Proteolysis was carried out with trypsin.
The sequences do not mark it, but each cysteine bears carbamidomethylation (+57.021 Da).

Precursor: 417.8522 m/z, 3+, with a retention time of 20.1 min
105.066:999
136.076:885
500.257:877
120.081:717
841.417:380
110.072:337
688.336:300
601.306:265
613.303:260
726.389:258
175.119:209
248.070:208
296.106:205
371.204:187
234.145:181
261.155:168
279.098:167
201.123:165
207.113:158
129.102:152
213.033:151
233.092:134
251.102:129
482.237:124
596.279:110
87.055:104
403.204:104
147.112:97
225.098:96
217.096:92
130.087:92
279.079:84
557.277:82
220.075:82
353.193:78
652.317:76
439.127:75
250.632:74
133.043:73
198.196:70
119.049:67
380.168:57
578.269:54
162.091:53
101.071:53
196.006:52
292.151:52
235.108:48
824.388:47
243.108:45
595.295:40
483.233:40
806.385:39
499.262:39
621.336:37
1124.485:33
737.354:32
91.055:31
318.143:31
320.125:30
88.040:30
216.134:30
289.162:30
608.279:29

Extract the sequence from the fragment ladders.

With a charge of 3+, the precursor at m/z 417.8522 amounts to 1250.535 Da as a neutral molecule.

y series, read from the C-terminus, beginning at water plus a proton (19.018):
y1 147.112: +128.094 = K
y2 234.145: +87.033 = S
y3 371.204: +137.059 = H
y4 499.262: +128.058 = Q
y5 613.303: +114.041 = N
y6 726.389: +113.086 = L/I
y7 841.417: +115.028 = D
Spacing between the final y ion and MH+: 410.13 = unidentified residues

That gives [gap 410.13]DLNQHSK; these steps do not settle the rest. Any L could be I.

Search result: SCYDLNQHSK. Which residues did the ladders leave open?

SC(cam)Y accounts for the 410.13 gap (calc. 410.126).
The peptide's calculated mass is 1250.535 Da.

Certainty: confident, 99%
Identified fragments: {"136.076": "immonium Y", "841.417": "y7", "110.072": "immonium H", "613.303": "y5", "726.389": "y6", "248.070": "b2", "371.204": "y3", "234.145": "y2", "129.102": "y1-H2O", "482.237": "y4-NH3", "596.279": "y5-NH3", "87.055": "immonium N", "147.112": "y1", "130.087": "y1-NH3", "220.075": "a2", "353.193": "y3-H2O", "439.127": "int CYD", "133.043": "immonium C(cam)", "380.168": "int NQH", "101.071": "immonium Q", "824.388": "y7-NH3", "595.295": "y5-H2O", "499.262": "y4", "88.040": "immonium D", "216.134": "y2-H2O"}
Further peaks fit a co-eluting peptide: FSTPNNR, 2+, precursor 418.21. Ions: y1 175.119, b2 235.108, y2 289.162, y3 403.204, y4 500.257, y5 601.306, y6 688.336